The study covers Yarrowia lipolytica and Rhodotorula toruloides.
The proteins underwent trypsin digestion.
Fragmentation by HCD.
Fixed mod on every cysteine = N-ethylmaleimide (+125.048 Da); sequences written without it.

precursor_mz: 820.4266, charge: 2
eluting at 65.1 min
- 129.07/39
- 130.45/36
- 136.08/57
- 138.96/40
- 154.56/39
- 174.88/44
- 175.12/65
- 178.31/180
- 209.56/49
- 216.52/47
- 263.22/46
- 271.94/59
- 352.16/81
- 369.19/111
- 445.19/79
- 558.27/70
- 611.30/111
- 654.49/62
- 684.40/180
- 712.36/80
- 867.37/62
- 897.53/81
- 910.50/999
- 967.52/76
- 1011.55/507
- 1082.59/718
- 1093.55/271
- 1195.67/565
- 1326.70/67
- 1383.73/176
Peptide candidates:
  AGQGMLATPEGPELLR - 99%
Mass error: -0.8 ppm | Matched intensity: 73% | Bond coverage: 9 of 15 | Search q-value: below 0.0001 | Precursor neutral mass: 1638.839 Da
Annotation: y8 at 910.50 | y10 at 1082.59 | y11 at 1195.67 | y9 at 1011.55 | y6 at 684.40 | y13 at 1383.73 | b7-H2O at 611.30 | b8-H2O at 712.36 | b5 at 445.19 | b6 at 558.27 | y12 at 1326.70 | y1 at 175.12 | b2 at 129.07